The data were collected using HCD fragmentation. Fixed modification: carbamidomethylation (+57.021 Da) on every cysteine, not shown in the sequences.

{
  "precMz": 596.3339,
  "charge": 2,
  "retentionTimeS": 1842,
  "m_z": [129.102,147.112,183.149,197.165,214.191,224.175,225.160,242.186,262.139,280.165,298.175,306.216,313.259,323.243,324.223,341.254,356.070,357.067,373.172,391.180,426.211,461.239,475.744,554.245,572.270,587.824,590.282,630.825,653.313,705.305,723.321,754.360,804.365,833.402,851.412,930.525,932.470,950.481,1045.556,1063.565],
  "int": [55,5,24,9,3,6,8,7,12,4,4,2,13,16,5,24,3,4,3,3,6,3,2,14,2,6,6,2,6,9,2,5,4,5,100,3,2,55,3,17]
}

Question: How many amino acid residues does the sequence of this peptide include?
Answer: 10 residues.

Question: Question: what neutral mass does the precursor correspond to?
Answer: 1190.653 Da, found by subtracting 1.00728 from the m/z and multiplying the difference by 2.

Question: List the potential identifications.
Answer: {"KIVPTVYEDK": "99%"}

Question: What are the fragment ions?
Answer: y1-H2O+ 129.10 | y1+ 147.11 | a2+ 214.19 | b2-H2O+ 224.18 | b2-NH3+ 225.16 | b2+ 242.19 | y2+ 262.14 | internal-VPT-H2O 280.17 | internal-VPT 298.18 | a3+ 313.26 | b3-H2O+ 323.24 | b3+ 341.25 | y3-H2O+ 373.17 | y3+ 391.18 | y7++ 426.21 | internal-PTVY 461.24 | y8++ 475.74 | y4+ 554.25 | precursor-NH3++ 587.82 | internal-PTVYE 590.28 | y5+ 653.31 | internal-PTVYED 705.31 | y6+ 754.36 | y7-H2O+ 833.40 | y7+ 851.41 | b8+ 930.53 | y8-H2O+ 932.47 | y8+ 950.48 | b9+ 1045.56 | y9+ 1063.57

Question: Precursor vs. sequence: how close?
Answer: A theoretical m/z of 596.3346 puts the error at -1.2 ppm.

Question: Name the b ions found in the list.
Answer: b2, b3, b8 and b9.